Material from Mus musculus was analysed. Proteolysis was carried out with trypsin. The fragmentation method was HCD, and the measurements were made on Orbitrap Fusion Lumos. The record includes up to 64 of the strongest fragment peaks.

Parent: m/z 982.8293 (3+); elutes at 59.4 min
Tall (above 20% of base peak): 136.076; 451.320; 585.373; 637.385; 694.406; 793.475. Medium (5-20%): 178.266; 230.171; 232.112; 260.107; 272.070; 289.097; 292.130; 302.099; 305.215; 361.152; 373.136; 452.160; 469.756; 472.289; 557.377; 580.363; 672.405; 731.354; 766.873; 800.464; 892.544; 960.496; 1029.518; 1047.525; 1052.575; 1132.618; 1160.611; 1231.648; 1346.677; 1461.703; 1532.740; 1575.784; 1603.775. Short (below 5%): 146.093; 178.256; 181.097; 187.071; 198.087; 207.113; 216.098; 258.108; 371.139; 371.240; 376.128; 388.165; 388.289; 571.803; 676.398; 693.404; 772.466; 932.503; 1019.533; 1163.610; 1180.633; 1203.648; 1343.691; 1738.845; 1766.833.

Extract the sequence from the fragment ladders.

The precursor has m/z 982.8293 and charge 3+, which gives a neutral mass of 2945.466 Da.

From the C-terminus, the y series, with water plus one proton (19.018) as its origin:
y1 451.320: +432.302 = K(+304.21)
y2 580.363: +129.043 = E
y3 637.385: +57.022 = G
y4 694.406: +57.021 = G
y5 793.475: +99.069 = V
y6 892.544: +99.069 = V
y7 1052.575: +160.031 = C(+57.02)
y8 1180.633: +128.058 = Q
y9 1343.691: +163.058 = Y
MH+ - last y ion: 1602.78 = residues left unassigned

Starting from a proton (1.007), the b series reads from the N-terminus:
b ion 371.240: +370.233 = residues left unassigned
b ion 472.289: +101.049 = T
b ion 585.373: +113.084 = L/I
b ion 672.405: +87.032 = S
b ion 800.464: +128.059 = Q
b ion 960.496: +160.032 = C(+57.02)
b ion 1047.525: +87.029 = S
b ion 1160.611: +113.086 = L/I
b ion 1231.648: +71.037 = A
b ion 1346.677: +115.029 = D
b ion 1461.703: +115.026 = D
b ion 1532.740: +71.037 = A
b ion 1603.775: +71.035 = A
b ion 1766.833: +163.058 = Y

The steps fix {370.233}TLSQC(cam)SLADDAAYQC(cam)VVGGEK(tmtpro), where a mass stands for residues that they leave open. Read L as L or I.

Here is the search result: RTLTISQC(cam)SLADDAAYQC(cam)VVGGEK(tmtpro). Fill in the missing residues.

RTL weighs 370.233, for the gap of 370.233.
Total: 2945.455 Da calculated, 2945.466 Da from the precursor.

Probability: 0.99
Peak annotations: 136.076 is Imm-Y, 187.071 is int AD, 198.087 is int SQ-18, 216.098 is int SQ, 232.112 is int C(cam)V-28, 258.108 is int DAA, 260.107 is int C(cam)V, 289.097 is int QC(cam), 292.130 is int YQ, 302.099 is int ADD, 305.215 is whole tag, 361.152 is int C(cam)SL, 371.240 is b3, 373.136 is int ADDA, 376.128 is int SQC(cam), 388.165 is int QC(cam)V, 451.320 is y1, 452.160 is int YQC(cam), 472.289 is b4, 557.377 is a5, 571.803 is b10-18(2+), 580.363 is y2, 585.373 is b5, 637.385 is y3, 672.405 is b6, 676.398 is y4-18, 694.406 is y4, 731.354 is b13(2+), 766.873 is b14(2+), 772.466 is a7, 793.475 is y5, 800.464 is b7, 892.544 is y6, 932.503 is a8, 960.496 is b8, 1019.533 is a9, 1029.518 is b9-18, 1047.525 is b9, 1052.575 is y7, 1132.618 is a10, 1160.611 is b10, 1163.610 is y8-17, 1180.633 is y8, 1203.648 is a11, 1231.648 is b11, 1343.691 is y9, 1346.677 is b12, 1461.703 is b13, 1532.740 is b14, 1575.784 is a15, 1603.775 is b15, 1738.845 is a16, 1766.833 is b16